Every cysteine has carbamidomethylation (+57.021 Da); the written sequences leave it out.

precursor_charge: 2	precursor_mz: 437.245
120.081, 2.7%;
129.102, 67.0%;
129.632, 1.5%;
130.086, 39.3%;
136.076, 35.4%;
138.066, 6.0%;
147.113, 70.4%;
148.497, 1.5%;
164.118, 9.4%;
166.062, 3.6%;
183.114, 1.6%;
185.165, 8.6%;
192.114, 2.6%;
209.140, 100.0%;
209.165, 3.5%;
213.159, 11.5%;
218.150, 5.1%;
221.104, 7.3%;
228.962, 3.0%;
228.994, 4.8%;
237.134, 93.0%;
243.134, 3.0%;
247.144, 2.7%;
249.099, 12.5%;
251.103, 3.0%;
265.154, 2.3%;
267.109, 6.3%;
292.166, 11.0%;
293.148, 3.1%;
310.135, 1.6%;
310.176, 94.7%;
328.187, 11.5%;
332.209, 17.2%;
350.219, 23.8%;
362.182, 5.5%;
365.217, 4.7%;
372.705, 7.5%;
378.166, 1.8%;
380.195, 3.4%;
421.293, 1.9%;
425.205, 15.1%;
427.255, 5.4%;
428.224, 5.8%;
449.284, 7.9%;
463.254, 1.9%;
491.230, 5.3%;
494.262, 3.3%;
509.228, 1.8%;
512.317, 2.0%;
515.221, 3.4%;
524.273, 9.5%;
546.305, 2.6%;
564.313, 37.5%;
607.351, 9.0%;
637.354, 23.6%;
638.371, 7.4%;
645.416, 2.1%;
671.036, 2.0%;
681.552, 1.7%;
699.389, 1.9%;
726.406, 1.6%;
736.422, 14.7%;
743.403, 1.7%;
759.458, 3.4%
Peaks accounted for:
147.11 y1
310.18 y2
425.21 y3
524.27 y4
637.35 y5
736.42 y6
237.13 b2
350.22 b3
449.28 b4
564.31 b5
129.10 y1-18
130.09 y1-17
292.17 y2-18
293.15 y2-17
332.21 b3-18
546.31 b5-18
209.14 a2
421.29 a4
185.17 int(VI-28)
213.16 int(VI)
328.19 int(IVD)
378.17 int(VDY)
427.26 int(VIVD)
136.08 imm(Y)
First choice: HVIVDYK, 99%
Molecular formula: C41H64N10O11
Monoisotopic mass: 872.4756 Da
Share of listed intensity explained: 82%
Measured neutral mass: 872.475 Da
Residues the ladder does not order: none

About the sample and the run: Recorded for this sample: organism: Metallosphaera javensis and Candidatus Micrarchaeota ARM-1; material: whole cells; treatment: co-culture with symbiont ARM-1. The digest was prepared with trypsin. Instrument = Orbitrap Exploris 480; fragmentation = HCD.